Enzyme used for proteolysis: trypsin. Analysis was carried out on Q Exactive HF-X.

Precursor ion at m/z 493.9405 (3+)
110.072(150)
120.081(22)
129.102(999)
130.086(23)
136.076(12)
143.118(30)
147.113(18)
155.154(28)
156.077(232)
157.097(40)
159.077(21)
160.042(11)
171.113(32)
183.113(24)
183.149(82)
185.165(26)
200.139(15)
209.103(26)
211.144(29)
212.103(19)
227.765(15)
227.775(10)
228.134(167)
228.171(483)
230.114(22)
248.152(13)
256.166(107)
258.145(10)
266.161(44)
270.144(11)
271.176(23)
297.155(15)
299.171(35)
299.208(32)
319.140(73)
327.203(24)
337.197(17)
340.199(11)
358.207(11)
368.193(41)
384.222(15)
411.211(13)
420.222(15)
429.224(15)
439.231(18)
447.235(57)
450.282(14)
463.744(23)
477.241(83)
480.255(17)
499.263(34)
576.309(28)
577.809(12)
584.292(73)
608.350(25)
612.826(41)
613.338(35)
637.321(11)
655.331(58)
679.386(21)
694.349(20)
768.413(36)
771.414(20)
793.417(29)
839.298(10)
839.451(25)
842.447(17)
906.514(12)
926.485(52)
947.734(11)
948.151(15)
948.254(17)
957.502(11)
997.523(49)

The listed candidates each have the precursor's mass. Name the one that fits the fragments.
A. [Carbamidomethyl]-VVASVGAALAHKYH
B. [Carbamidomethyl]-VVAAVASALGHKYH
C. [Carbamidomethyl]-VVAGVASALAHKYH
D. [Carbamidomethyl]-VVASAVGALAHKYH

Answer: C

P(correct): 0.85
Ions assigned: 129.102 a1; 228.171 a2; 156.077 y1; 228.134 internal VAG; 110.072 imm(H); 256.166 b2; 319.140 y2; 584.292 y4; 655.331 y5; 447.235 y3; 926.485 y8; 997.523 y9; 266.161 internal HK; 612.826 y12^2; 157.097 b1; 768.413 y6; 299.171 internal AGVA; 499.263 y9^2; 171.113 internal VA; 299.208 a3; 143.118 internal VA-CO; 209.103 internal AH; 839.451 y7; 327.203 b3; 463.744 y8^2; 230.114 internal ASA; 159.077 internal AS; 212.103 internal ASA-H2O; 337.197 internal AHK; 384.222 b4; 429.224 y3-H2O; 450.282 internal LAHK; 136.076 imm(Y); 258.145 internal VAS